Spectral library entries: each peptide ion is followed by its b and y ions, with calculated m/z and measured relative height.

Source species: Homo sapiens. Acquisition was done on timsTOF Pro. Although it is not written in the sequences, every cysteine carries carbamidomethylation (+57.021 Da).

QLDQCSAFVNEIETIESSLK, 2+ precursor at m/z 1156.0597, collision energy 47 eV
347.229;0.17 [y_3]
357.177;0.69 [b_3]
434.261;0.19 [y_4]
485.235;0.17 [b_4]
563.304;0.38 [y_5]
645.266;0.36 [b_5]
676.388;0.69 [y_6]
777.435;1.00 [y_7]
803.335;0.75 [b_7]
906.478;0.58 [y_8]
1049.472;0.50 [b_9]
1148.604;0.19 [y_10]
1262.647;0.89 [y_11]
1361.716;0.53 [y_12]
1405.642;0.16 [b_12]
1508.784;0.86 [y_13]
1579.821;0.64 [y_14]

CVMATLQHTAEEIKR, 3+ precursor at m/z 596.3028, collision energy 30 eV
260.106;0.67 [b_2]
391.147;0.54 [b_3]
416.298;0.38 [y_3]
492.267;0.30 [y_8(2+)]
545.341;0.13 [y_4]
663.362;0.33 [y_11(2+)]
674.383;0.82 [y_5]
698.881;0.52 [y_12(2+)]
764.401;1.00 [y_13(2+)]
813.935;0.59 [y_14(2+)]
846.468;0.79 [y_7]
983.527;0.46 [y_8]
1042.481;0.60 [b_9]
1371.603;0.12 [b_12]

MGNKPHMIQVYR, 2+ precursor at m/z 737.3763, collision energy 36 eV
338.182;0.85 [y_2]
528.260;0.84 [b_5]
565.309;0.32 [y_4]
665.319;0.35 [b_6]
678.393;0.38 [y_5]
796.359;0.68 [b_7]
809.434;0.56 [y_6]
909.443;1.00 [b_8]
946.493;0.29 [y_7]
1043.546;0.78 [y_8]
1285.683;0.40 [y_10]

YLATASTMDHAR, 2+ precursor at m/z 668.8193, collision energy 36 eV
277.155;0.88 [b_2]
348.192;0.13 [b_3]
383.215;0.40 [y_3]
449.239;0.34 [b_4]
498.242;0.31 [y_4]
629.282;0.40 [y_5]
708.356;0.31 [b_7]
730.330;0.80 [y_6]
817.362;1.00 [y_7]
888.399;0.73 [y_8]
954.424;0.06 [b_9]
989.447;0.46 [y_9]
1060.484;0.37 [y_10]
1173.568;0.23 [y_11]

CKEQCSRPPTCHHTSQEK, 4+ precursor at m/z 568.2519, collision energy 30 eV
289.133;0.22 [b_2]
365.180;0.46 [y_6(2+)]
418.175;0.48 [b_3]
433.709;0.52 [y_7(2+)]
491.246;0.11 [y_4]
564.249;1.00 [y_9(2+)]
592.294;0.12 [y_5]
612.775;0.10 [y_10(2+)]
622.779;0.25 [b_10(2+)]
661.301;0.38 [y_11(2+)]
702.794;0.31 [b_11(2+)]
729.353;0.28 [y_6]
739.352;0.23 [y_12(2+)]
771.324;0.60 [b_12(2+)]
949.398;0.26 [b_7]

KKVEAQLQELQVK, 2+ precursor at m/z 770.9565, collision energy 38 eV
246.181;0.40 [y_2]
257.197;0.86 [b_2]
356.266;1.00 [b_3]
374.240;0.49 [y_3]
485.308;0.62 [b_4]
487.324;0.81 [y_4]
556.345;0.55 [b_5]
616.366;0.65 [y_5]
684.404;0.72 [b_6]
744.425;0.85 [y_6]
797.488;0.57 [b_7]
857.509;0.65 [y_7]
925.547;0.32 [b_8]
985.568;0.53 [y_8]
1054.589;0.29 [b_9]
1056.605;0.87 [y_9]
1167.673;0.35 [b_10]
1185.647;0.27 [y_10]
1284.716;0.71 [y_11]
1295.732;0.20 [b_11]
1394.800;0.14 [b_12]
1412.811;0.10 [y_12]